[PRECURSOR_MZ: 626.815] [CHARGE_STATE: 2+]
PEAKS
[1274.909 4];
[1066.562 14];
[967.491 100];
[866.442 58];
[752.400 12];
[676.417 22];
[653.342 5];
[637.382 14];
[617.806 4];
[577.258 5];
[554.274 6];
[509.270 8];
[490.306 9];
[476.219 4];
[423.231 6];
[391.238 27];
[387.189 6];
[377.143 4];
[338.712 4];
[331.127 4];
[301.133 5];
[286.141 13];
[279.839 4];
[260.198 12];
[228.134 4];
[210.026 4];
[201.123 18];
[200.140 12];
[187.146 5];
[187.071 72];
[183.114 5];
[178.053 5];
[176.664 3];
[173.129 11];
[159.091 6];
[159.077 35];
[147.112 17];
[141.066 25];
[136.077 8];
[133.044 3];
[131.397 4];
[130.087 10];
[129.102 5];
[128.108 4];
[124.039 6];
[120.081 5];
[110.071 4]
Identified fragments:
m/z 147.112: y1+ +K
m/z 260.198: y2+ +L
m/z 391.238: y3+ +M
m/z 490.306: y4+ +V
m/z 637.382: y5+ +F
m/z 752.400: y6+ +D
m/z 866.442: y7+ +N
m/z 967.491: y8+ +T
m/z 1066.562: y9+ +V
m/z 187.071: b2+ +GE
m/z 286.141: b3+ +V
m/z 387.189: b4+ +T
m/z 129.102: y1-H2O+
m/z 130.087: y1-NH3+
m/z 159.077: a2+
m/z 617.806: p-H2O++
m/z 173.129: int(VT-CO)
m/z 183.114: int(VT-H2O)
m/z 201.123: int(VT)
m/z 331.127: int(TND)
m/z 377.143: int(NDF)
m/z 120.081: imm F
Top hit: GEVTNDFVMLK, probability 0.99
Theoretical neutral mass: 1251.6169 Da
Share of listed intensity explained: 73%
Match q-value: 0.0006
Source protein: Large ribosomal subunit protein uL3 (RPL3, P39023)
Residues: 324-334
Protein's organism: Homo sapiens
Stretches of unproven order: G1-E2

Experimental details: The sample under study is from Homo sapiens. Sample conditions: strain: HEK293T; material: cell lysate immunoprecipitate; genotype: overexpression of tagged ZMYND8, ubiquitin and SPOP. Digestion was done with trypsin. Data were collected on LTQ Orbitrap Elite. The software merged each recognised isotope cluster into one peak at charge 1.